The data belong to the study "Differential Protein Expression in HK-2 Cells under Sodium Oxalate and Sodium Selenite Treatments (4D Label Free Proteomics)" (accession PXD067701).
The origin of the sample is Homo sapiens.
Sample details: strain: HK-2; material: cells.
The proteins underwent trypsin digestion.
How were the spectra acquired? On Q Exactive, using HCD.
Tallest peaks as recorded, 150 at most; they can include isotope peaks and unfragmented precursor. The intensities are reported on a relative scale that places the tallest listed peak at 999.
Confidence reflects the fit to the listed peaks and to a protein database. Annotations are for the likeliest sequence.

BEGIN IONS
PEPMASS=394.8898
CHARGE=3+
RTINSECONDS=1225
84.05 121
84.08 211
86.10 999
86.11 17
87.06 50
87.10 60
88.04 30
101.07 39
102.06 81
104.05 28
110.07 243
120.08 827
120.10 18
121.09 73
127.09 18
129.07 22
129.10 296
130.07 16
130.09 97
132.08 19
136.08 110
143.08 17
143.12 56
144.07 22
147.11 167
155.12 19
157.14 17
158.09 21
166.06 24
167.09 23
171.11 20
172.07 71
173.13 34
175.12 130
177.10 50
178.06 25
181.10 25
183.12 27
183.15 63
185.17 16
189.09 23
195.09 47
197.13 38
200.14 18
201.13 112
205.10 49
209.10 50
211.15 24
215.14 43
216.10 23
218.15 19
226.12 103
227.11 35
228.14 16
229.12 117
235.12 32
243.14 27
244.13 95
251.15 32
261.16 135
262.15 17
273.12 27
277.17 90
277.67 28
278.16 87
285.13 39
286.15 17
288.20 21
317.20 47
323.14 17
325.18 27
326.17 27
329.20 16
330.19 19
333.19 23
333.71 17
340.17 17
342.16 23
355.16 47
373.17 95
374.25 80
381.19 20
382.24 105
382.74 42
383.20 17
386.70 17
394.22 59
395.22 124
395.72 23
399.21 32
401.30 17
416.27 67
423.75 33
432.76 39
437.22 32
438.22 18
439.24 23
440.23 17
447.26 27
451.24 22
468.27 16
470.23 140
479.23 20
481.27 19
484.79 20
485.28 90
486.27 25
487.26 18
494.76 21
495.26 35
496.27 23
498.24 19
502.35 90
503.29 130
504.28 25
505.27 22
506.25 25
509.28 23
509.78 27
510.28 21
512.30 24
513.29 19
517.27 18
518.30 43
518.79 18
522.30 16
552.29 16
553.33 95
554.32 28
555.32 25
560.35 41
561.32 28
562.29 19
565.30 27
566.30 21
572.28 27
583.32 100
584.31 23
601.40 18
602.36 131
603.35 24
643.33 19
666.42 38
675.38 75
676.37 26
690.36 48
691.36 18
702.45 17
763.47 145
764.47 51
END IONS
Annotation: y1 +R 175.12, y3 +AA 317.20, y4 +V 416.27, y5 +H 553.33, y5++ 277.17, y6 +L 666.42, y6++ 333.71, y7 +P 763.47, y7++ 382.24, y8++ +T 432.76, y10++ +GN 518.30, b2 +FG 205.10, y1-NH3 158.09, y8-H2O++ 423.75, y9-NH3++ 481.27, y10-NH3++ 509.78, a2 177.10, internal GNT 273.12, Imm-L/I 86.10, Imm-N 87.06, Imm-H 110.07, Imm-F 120.08, Imm-L/I 13C 87.10, Imm-F 13C 121.09, y5++ 13C 277.67, y7++ 13C 382.74, y10-NH3++ 13C 510.28, y10++ 13C 518.79, y7 13C 764.47
Proposed peptides:
1. FGNTPLHVAAR | 99%
Modifications: none
Chemical formula: C53H83N17O14
Theoretical neutral mass: 1181.6305 Da
Error: +14.4 ppm
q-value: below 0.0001